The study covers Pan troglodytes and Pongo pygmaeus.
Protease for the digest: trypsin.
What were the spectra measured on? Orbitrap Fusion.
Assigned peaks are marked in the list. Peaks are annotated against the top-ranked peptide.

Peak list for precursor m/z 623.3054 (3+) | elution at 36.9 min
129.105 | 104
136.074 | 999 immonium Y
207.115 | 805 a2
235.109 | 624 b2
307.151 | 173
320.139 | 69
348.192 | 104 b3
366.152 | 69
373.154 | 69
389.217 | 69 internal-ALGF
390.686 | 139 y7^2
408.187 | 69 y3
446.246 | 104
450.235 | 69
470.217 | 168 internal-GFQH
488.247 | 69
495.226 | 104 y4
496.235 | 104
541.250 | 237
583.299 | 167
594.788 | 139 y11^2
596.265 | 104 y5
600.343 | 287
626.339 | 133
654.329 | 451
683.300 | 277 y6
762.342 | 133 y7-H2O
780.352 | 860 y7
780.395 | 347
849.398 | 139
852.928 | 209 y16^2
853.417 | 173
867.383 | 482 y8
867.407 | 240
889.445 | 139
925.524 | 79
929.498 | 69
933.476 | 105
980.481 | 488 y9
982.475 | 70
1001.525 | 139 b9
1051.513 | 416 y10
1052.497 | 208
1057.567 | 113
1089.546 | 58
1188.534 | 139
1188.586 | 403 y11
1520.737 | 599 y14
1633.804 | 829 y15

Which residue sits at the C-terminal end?
K, that is, lysine.

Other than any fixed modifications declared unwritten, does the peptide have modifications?
Yes - carbamidomethylation on C16.

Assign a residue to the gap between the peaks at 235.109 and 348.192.
That is a gap of 113.083, so it matches leucine or isoleucine (L/I) (residue mass 113.084).

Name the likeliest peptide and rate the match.
YALGFQHALSPSTSTC[+57.0215]K 0.99

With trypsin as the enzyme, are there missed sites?
Count: 0.

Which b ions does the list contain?
b2, b3 and b9.

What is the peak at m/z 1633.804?
m/z 1633.804 is y15: the last 15 residues (LGFQHALSPSTSTCK), charge 1+.